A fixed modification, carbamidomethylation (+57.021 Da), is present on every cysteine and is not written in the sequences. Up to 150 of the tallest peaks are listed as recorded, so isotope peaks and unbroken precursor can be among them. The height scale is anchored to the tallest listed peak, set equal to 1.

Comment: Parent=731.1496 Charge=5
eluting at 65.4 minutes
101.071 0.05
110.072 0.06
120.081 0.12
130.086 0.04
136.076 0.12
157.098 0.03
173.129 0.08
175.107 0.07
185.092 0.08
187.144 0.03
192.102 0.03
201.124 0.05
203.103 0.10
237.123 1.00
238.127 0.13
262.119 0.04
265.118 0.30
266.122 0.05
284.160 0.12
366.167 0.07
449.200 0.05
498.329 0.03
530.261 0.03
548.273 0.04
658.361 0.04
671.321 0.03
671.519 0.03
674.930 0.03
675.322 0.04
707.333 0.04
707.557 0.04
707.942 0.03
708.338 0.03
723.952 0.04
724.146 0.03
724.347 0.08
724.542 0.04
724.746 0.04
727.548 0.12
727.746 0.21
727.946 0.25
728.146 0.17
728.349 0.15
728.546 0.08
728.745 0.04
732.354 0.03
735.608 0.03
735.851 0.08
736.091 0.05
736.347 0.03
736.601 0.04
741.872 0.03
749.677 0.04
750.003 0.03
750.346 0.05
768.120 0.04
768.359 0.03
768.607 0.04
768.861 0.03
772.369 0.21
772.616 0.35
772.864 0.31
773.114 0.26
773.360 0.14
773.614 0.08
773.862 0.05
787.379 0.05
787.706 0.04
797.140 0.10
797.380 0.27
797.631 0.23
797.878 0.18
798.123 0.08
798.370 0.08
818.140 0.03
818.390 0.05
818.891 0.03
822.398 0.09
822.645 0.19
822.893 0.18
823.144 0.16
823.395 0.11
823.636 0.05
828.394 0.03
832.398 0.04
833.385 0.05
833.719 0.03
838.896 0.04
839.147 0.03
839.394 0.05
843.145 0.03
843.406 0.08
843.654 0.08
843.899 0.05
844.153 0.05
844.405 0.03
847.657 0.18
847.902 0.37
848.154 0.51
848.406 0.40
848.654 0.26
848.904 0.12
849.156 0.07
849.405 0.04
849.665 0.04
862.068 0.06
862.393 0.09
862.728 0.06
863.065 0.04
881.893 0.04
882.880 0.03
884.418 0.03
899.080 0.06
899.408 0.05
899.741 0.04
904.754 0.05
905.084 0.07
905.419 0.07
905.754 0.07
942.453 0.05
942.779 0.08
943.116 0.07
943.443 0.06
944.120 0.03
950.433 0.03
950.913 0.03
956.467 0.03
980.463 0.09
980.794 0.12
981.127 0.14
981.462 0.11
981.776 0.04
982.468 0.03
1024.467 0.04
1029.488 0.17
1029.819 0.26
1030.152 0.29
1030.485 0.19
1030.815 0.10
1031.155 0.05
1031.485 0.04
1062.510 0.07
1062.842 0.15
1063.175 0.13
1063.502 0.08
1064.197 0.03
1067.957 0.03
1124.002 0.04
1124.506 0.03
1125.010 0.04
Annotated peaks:
881.89,y_15²⁺
1124.00,y_19²⁺
749.68,y_19³⁺
787.38,y_20³⁺
862.07,y_22³⁺
904.75,y_23³⁺
942.45,y_24³⁺
980.46,y_25³⁺
1029.49,y_26³⁺
1062.51,y_27³⁺
265.12,b_2
366.17,b_3
130.09,y_1-NH3
449.20,b_4-H2O
548.27,b_5-H2O
237.12,a_2
727.55,precursor-H2O⁵⁺
727.75,precursor-NH3⁵⁺
101.07,immonium Q
110.07,immonium H
120.08,immonium F
136.08,immonium Y
238.13,a_2 isotope
266.12,b_2 isotope
727.95,precursor-NH3⁵⁺ isotope
728.15,precursor-NH3⁵⁺ 2nd isotope
728.35,precursor-NH3⁵⁺ 3rd isotope
905.08,y_23³⁺ isotope
905.42,y_23³⁺ 2nd isotope
905.75,y_23³⁺ 3rd isotope
942.78,y_24³⁺ isotope
943.12,y_24³⁺ 2nd isotope
943.44,y_24³⁺ 3rd isotope
980.79,y_25³⁺ isotope
981.13,y_25³⁺ 2nd isotope
981.46,y_25³⁺ 3rd isotope
1029.82,y_26³⁺ isotope
1030.15,y_26³⁺ 2nd isotope
1030.49,y_26³⁺ 3rd isotope
1062.84,y_27³⁺ isotope
1063.18,y_27³⁺ 2nd isotope
1063.50,y_27³⁺ 3rd isotope
1124.51,y_19²⁺ isotope
1125.01,y_19²⁺ 2nd isotope
Likeliest peptide: TYTTVFNLQSHILSFHEESRPFVCEHAGCGK, 0.90
Chemical formula: C161H239N45O49S2
Monoisotopic mass: 3650.7035 Da
Precursor error: +2.2 ppm
Explained intensity: 39%
Observed mass: 3650.712 Da
Residues the ladder does not order: T1-Y2, S10-H11, L13-H16, E17-K31

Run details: Derived from Homo sapiens. The proteins underwent trypsin digestion. Fragmentation | HCD.